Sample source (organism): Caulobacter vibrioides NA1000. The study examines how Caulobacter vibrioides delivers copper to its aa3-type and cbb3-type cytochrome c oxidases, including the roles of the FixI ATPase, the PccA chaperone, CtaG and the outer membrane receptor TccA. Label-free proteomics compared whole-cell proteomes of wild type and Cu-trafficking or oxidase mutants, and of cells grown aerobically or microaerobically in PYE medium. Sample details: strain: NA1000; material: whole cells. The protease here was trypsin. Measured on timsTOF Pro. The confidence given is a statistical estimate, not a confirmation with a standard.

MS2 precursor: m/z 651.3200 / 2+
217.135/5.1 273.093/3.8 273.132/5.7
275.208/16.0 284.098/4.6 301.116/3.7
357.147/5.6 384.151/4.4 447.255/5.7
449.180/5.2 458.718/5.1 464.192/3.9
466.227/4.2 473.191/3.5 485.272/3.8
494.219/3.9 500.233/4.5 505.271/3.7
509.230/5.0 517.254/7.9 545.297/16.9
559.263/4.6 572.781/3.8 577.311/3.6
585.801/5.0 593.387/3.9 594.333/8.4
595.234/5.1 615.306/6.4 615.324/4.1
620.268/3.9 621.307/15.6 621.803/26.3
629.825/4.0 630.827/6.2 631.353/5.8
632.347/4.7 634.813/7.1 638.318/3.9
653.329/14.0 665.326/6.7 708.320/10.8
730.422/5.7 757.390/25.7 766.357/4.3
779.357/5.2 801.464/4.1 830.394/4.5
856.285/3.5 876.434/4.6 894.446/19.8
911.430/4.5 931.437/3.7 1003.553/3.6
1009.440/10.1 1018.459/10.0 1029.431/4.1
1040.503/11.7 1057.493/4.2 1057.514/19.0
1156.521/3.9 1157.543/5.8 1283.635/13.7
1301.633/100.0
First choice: MLYHYFGDKK, very high
Chemical formula: C62H88N14O15S
Mass error: -1.5 ppm
Share of listed intensity explained: 43%
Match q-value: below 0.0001
Taxon: Caulobacter vibrioides
Order taken from the database: G7-D8
Identified fragments: 1301.63 precursor, 757.39 y6, 894.45 y7, 1057.51 y8, 275.21 y2, 708.32 b5, 1009.44 b8-H2O, 594.33 y5, 447.26 y4, 217.14 a2, 585.80 y9++, 876.43 y7-H2O, 464.19 int(YHY)